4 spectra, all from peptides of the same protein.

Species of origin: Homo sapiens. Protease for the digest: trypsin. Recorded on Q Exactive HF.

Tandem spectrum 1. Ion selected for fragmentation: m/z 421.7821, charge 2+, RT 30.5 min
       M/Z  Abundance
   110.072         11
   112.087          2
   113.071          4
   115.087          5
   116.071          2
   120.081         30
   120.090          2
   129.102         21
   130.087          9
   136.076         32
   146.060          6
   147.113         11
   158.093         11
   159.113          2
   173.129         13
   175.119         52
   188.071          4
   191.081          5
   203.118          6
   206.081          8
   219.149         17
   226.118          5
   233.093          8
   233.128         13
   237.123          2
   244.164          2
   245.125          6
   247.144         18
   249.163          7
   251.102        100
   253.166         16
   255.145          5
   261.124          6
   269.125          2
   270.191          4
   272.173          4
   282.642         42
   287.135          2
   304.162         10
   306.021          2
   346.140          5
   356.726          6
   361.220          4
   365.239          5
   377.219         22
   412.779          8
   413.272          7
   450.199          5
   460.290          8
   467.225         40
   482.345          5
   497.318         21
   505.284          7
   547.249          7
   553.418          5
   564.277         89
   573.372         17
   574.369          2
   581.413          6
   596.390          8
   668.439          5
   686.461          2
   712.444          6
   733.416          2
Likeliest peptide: IRLVVSR
Assignment confidence: almost certain, 99%
Peak labels: 112.087 R-NH3 immonium | 158.093 y(1)-NH3 | 175.119 y(1) | 245.125 y(2)-NH3 | 253.166 b(2)-NH3 | 270.191 b(2) | 356.726 y(6)-NH3++ | 361.220 y(3) | 365.239 y(6)++ | 412.779 parent-H2O++ | 413.272 parent-NH3++ | 460.290 y(4) | 482.345 b(4) | 553.418 a(5) | 573.372 y(5) | 581.413 b(5) | 668.439 b(6) | 712.444 y(6)-NH3

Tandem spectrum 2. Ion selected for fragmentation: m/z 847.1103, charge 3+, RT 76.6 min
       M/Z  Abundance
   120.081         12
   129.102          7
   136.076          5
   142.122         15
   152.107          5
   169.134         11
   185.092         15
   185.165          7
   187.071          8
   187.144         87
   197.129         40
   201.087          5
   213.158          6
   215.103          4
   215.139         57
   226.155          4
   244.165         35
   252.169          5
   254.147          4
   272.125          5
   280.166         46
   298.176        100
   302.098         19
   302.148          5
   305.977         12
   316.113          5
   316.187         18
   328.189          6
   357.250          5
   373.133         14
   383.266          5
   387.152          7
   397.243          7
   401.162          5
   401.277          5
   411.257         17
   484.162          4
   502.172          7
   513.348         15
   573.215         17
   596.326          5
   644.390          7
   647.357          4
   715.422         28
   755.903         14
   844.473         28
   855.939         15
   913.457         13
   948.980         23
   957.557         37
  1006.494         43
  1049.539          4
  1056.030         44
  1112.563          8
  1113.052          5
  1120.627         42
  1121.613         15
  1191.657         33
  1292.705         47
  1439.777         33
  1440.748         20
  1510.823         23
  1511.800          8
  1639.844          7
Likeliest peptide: LTTLVDADAEAFTAYLEAMRLPK
Assignment confidence: almost certain, 99%
Peak labels: 120.081 F immonium | 129.102 y(1)-H2O | 136.076 Y immonium | 185.165 internal LV-CO | 187.071 internal DA | 187.144 a(2) | 197.129 b(2)-H2O | 201.087 internal AE | 213.158 internal LV | 215.103 internal VD | 215.139 b(2) | 226.155 y(2)-H2O | 244.165 y(2) | 272.125 internal AEA | 298.176 b(3)-H2O | 302.098 internal DAD | 316.113 internal DAE | 316.187 b(3) | 328.189 internal LVD | 357.250 y(3) | 373.133 internal DADA | 387.152 internal ADAE | 411.257 b(4)-H2O | 513.348 y(4) | 596.326 y(10)++ | 644.390 y(5) | 715.422 y(6) | 755.903 y(13)++ | 844.473 y(7) | 855.939 y(15)++ | 913.457 y(16)++ | 948.980 y(17)++ | 957.557 y(8) | 1006.494 y(18)++ | 1056.030 y(19)++ | 1112.563 y(20)++ | 1120.627 y(9) | 1191.657 y(10) | 1292.705 y(11) | 1439.777 y(12) | 1510.823 y(13) | 1639.844 y(14)

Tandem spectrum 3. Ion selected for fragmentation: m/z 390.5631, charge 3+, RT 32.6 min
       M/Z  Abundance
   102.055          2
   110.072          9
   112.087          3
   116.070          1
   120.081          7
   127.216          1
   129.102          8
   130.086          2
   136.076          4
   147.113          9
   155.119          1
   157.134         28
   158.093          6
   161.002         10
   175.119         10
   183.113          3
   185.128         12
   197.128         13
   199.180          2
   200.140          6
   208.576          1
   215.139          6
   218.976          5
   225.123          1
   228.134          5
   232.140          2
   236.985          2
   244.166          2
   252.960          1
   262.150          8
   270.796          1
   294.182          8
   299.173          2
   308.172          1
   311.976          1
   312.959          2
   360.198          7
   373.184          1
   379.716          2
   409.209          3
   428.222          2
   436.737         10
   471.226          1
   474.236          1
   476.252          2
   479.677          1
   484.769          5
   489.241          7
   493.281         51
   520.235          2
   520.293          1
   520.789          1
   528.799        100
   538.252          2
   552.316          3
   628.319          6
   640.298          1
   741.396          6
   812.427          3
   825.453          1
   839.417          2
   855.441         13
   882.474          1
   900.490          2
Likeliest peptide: IALNLREQGR
Assignment confidence: almost certain, 99%
Peak labels: 102.055 E immonium | 112.087 R-NH3 immonium | 157.134 a(2) | 158.093 y(1)-NH3 | 175.119 y(1) | 185.128 b(2) | 200.140 internal LN-CO | 228.134 internal LN | 232.140 y(2) | 299.173 internal ALN | 360.198 y(3) | 379.716 y(6)++ | 428.222 y(7)-NH3++ | 436.737 y(7)++ | 471.226 y(4)-H2O | 484.769 y(8)-NH3++ | 489.241 y(4) | 493.281 y(8)++ | 528.799 y(9)++ | 628.319 y(5)-NH3 | 741.396 y(6)-NH3 | 855.441 y(7)-NH3

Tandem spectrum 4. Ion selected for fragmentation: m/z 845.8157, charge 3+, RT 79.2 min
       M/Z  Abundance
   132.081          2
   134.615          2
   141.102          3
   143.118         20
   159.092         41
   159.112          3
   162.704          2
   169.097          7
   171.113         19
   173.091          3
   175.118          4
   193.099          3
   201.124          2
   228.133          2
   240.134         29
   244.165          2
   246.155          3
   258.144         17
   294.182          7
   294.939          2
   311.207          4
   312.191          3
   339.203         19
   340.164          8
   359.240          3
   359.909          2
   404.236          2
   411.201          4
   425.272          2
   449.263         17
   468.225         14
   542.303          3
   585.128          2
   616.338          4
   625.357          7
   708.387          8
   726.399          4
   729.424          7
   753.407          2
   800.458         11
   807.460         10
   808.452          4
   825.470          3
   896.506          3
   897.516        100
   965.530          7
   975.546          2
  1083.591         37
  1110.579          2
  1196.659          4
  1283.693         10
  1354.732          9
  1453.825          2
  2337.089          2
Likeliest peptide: AVSVPLTLAETVASLWPALQELAR
Assignment confidence: highly likely, 90%
Peak labels: 141.102 internal PA-CO | 143.118 a(2) | 159.092 W immonium | 169.097 internal PA | 171.113 b(2) | 175.118 y(1) | 201.124 internal TV | 240.134 b(3)-H2O | 246.155 y(2) | 258.144 b(3) | 294.182 internal PLT-H2O | 312.191 internal PLT | 339.203 b(4)-H2O | 359.240 y(3) | 425.272 internal PLTL | 449.263 y(8)++ | 542.303 y(9)++ | 616.338 y(5) | 625.357 internal PLTLAE | 729.424 y(6) | 800.458 y(7) | 897.516 y(8) | 1083.591 y(9) | 1196.659 y(10) | 1283.693 y(11) | 1354.732 y(12) | 1453.825 y(13)

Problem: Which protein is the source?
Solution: Formimidoyltransferase-cyclodeaminase (FTCD, O95954).

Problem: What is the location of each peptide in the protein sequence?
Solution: IALNLREQGR (199-208), IRLVVSR (300-306), LTTLVDADAEAFTAYLEAMRLPK (405-427), AVSVPLTLAETVASLWPALQELAR (447-470).

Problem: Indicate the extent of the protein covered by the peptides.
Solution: 64 of 541 amino acid residues (12%).